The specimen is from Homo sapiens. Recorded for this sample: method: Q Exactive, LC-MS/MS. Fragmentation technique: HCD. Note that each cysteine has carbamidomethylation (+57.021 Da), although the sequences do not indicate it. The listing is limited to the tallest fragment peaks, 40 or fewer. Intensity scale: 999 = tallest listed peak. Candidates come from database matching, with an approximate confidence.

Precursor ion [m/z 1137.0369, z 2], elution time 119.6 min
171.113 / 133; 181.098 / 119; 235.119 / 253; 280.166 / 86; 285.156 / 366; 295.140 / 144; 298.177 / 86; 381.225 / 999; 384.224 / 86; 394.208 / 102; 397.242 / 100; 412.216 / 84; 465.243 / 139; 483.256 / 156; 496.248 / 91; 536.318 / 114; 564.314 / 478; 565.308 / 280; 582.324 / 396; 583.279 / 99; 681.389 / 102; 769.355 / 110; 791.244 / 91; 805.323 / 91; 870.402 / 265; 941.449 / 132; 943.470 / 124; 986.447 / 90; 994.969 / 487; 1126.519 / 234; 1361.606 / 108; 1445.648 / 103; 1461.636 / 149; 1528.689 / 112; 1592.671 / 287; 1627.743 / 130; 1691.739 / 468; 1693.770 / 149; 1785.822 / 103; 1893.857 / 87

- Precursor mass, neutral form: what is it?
  Neutral mass = 2 × (m/z − 1.00728) = 2272.059 Da.

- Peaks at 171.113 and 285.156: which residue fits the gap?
  That is a gap of 114.043, so it matches asparagine (N) (residue mass 114.043).

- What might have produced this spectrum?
  1. AVNPTVVMTSM[+15.9949]GQATWSDPHK, 99%

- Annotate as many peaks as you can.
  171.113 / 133 b2+; 181.098 / 119 none; 235.119 / 253 int(PH); 280.166 / 86 int(PTV-H2O); 285.156 / 366 b3+; 295.140 / 144 none; 298.177 / 86 int(PTV); 381.225 / 999 y3+; 384.224 / 86 none; 394.208 / 102 none; 397.242 / 100 int(PTVV); 412.216 / 84 int(VNPT); 465.243 / 139 b5-H2O+; 483.256 / 156 b5+; 496.248 / 91 y4+; 536.318 / 114 none; 564.314 / 478 b6-H2O+; 565.308 / 280 b6-NH3+; 582.324 / 396 b6+; 583.279 / 99 y5+; 681.389 / 102 b7+; 769.355 / 110 y6+; 791.244 / 91 none; 805.323 / 91 none; 870.402 / 265 y7+; 941.449 / 132 y8+; 943.470 / 124 none; 986.447 / 90 y18-NH3++; 994.969 / 487 y18++; 1126.519 / 234 y10+; 1361.606 / 108 none; 1445.648 / 103 none; 1461.636 / 149 y13+; 1528.689 / 112 none; 1592.671 / 287 y14+; 1627.743 / 130 y15-CH4SO+; 1691.739 / 468 y15+; 1693.770 / 149 none; 1785.822 / 103 none; 1893.857 / 87 none

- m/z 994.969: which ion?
  Peak m/z 994.969 -> y18++: the last 18 residues (PTVVMTSMGQATWSDPHK), charge 2+.

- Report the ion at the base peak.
  The m/z 381.225 peak is y3+, meaning the last 3 residues (PHK), charge 1+.

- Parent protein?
  L-xylulose reductase (DCXR, Q7Z4W1), residues 176 to 196.